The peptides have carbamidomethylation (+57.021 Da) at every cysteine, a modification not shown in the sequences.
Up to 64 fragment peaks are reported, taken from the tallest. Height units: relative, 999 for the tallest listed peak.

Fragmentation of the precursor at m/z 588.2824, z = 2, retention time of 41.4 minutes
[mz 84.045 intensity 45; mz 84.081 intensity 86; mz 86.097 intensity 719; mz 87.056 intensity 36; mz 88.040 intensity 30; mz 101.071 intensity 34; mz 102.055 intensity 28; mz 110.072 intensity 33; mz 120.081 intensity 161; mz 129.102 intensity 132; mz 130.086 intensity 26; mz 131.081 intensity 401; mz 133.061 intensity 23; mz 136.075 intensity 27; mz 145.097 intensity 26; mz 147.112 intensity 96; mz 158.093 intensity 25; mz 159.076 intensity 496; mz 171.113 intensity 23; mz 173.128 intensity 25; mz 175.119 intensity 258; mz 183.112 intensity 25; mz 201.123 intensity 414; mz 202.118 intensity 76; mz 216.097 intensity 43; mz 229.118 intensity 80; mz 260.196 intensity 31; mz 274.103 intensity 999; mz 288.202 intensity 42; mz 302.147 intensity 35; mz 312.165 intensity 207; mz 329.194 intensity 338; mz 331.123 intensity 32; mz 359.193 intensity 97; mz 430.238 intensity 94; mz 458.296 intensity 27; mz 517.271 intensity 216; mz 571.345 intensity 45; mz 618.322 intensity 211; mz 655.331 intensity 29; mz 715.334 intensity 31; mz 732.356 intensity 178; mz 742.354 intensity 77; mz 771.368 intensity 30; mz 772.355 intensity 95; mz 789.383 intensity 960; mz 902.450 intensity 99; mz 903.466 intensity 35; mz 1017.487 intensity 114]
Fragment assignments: {"175.119": "y1 +R", "329.194": "y3 +PG", "430.238": "y4 +T", "517.271": "y5 +S", "618.322": "y6 +T", "732.356": "y7 +N", "789.383": "y8 +G", "1017.487": "y10 +DI", "159.076": "b2 +SA", "274.103": "b3 +D", "158.093": "y1-NH3", "312.165": "y3-NH3", "715.334": "y7-NH3", "771.368": "y8-H2O", "772.355": "y8-NH3", "131.081": "a2", "171.113": "internal IG", "201.123": "internal DI-CO", "216.097": "internal NT", "229.118": "internal DI", "86.097": "L/I immonium", "87.056": "N immonium", "88.040": "D immonium"}
Suggested sequence: SADIGNTSTPGR
Chance of being right: 90%
Alternative assignments: none close
Molecular formula: C46H78N16O20
Explained intensity: 81%
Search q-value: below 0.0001
Taxon: Glycine max
Observed mass: 1174.550 Da
Residues whose order the peaks leave open: S1-A2, P10-G11

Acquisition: The sample was obtained from Glycine max. Sample details: material: leaf; setting: growth chamber, vermiculite; time: 28 days after planting. Peptides were produced with trypsin as the protease. The peptides were measured on Q Exactive HF.